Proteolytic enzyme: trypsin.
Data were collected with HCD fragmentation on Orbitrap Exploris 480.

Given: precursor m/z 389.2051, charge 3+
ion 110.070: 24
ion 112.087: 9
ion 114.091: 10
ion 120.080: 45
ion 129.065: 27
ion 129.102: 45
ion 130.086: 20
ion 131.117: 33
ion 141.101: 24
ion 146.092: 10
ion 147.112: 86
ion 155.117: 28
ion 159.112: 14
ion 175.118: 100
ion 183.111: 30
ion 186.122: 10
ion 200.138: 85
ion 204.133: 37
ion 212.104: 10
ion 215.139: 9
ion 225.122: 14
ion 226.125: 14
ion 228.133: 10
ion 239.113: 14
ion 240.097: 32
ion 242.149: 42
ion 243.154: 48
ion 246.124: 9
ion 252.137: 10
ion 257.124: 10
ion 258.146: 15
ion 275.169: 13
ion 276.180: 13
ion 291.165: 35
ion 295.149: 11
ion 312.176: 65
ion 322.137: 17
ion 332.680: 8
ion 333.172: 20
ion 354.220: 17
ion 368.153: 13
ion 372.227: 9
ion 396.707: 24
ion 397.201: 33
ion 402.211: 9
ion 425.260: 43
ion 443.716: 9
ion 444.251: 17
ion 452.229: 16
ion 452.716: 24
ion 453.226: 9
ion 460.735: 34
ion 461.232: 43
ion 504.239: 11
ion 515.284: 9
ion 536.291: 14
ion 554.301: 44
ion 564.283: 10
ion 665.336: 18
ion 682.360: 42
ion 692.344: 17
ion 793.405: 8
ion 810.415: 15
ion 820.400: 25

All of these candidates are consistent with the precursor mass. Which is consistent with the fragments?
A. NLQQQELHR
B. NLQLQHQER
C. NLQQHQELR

Candidate A. Matched ions (b and y): 7 for A, 3 for B and 4 for C.

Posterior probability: 99%
Explained peaks:
175.118: y1
312.176: y2
425.260: y3
554.301: y4
682.360: y5
810.415: y6
228.133: b2
295.149: y2-NH3
536.291: y4-H2O
665.336: y5-NH3
332.680: y5-H2O^2+
333.172: y5-NH3^2+
396.707: y6-H2O^2+
397.201: y6-NH3^2+
460.735: y7-H2O^2+
461.232: y7-NH3^2+
200.138: a2
242.149: internal-LQ
257.124: internal-QQ
110.070: imm H
112.087: imm R-NH3